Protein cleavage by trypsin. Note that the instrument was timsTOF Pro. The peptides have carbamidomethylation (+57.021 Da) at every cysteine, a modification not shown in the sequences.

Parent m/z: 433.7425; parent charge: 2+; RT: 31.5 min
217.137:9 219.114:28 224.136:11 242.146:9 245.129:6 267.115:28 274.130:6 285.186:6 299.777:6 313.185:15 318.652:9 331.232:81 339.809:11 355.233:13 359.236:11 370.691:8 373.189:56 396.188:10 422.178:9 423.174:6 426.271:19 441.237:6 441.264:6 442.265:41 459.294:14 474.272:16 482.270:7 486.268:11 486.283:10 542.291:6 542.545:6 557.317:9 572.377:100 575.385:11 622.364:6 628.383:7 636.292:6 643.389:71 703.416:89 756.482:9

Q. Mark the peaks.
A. 331.232 = y3 +LAK, 459.294 = y4 +Q, 572.377 = y5 +I, 703.416 = y6 +M, 442.265 = y4-NH3, 267.115 = a2, 313.185 = int QLA, 355.233 = int IQL, 373.189 = int MIQ, 426.271 = int IQLA

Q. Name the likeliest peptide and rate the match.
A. YMIQLAK, probability 0.99

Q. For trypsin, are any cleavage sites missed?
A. Zero.

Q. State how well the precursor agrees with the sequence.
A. The calculated m/z is 433.7439, so the error is -3.1 ppm.